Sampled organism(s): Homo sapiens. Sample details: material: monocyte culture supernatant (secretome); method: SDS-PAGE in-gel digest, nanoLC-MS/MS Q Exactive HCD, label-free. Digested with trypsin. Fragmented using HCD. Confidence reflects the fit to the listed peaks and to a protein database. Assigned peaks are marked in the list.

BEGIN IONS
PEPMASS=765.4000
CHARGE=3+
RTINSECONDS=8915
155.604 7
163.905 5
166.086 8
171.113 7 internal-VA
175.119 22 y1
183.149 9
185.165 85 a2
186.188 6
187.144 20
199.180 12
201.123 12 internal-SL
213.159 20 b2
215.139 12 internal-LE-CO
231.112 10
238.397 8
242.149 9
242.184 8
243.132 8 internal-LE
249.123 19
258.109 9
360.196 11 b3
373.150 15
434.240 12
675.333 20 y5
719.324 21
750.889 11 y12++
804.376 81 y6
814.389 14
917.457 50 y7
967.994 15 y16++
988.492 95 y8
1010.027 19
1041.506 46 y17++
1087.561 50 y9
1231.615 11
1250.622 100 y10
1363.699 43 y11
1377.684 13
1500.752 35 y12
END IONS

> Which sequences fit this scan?
LVM[+15.9949]ASLYHIYVALEEEIER
Assignment confidence: secure, 99%

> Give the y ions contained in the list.
y1, y5, y6, y7, y8, y9, y10, y11, y12, y16 and y17.

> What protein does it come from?
Heme oxygenase 1 (HMOX1, P09601), residues 49 to 67.

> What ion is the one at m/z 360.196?
The peak at m/z 360.196 is b3: the first 3 residues (LVM), charge 1+.